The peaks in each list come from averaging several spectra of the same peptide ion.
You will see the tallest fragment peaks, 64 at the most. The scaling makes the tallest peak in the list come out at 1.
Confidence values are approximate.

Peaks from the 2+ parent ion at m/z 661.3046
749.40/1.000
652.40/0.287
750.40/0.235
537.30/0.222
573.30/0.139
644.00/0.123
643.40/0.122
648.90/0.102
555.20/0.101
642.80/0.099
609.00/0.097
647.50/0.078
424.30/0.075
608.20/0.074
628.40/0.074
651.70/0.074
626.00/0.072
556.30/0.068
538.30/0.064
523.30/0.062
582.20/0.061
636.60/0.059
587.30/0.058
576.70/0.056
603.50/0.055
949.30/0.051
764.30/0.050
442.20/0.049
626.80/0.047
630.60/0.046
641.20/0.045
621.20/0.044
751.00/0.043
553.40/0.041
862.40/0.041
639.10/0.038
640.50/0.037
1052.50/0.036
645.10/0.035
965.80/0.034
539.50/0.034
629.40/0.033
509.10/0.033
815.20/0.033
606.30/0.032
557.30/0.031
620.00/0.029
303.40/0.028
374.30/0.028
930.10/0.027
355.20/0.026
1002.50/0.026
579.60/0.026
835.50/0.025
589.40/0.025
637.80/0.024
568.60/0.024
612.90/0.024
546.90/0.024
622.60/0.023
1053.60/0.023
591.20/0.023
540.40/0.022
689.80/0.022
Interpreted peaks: 303.40 y2 +QR | 374.30 y3 +A | 537.30 y4 +Y | 749.40 y6 +PD | 862.40 y7 +L | 573.30 b5 | 355.20 b3-H2O | 442.20 b4-H2O | 555.20 b5-H2O | 1002.50 b9-NH3 | 538.30 y4 M+1 | 750.40 y6 M+1
Suggested sequence: ENESLPDYAQR
Reliability: confident
Next best: none in contention
Formula: C55H84N16O22
Share of listed intensity explained: 41%
Backbone bonds with an ion: 5 of 10
From protein: Sorbitol dehydrogenase (tms1, P36624)
Residues: 226-236
Organism: Schizosaccharomyces pombe

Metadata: Taxonomy: Schizosaccharomyces pombe. The method of fragmentation was CID. Low-resolution MS/MS; allow 0.5 m/z on fragment masses.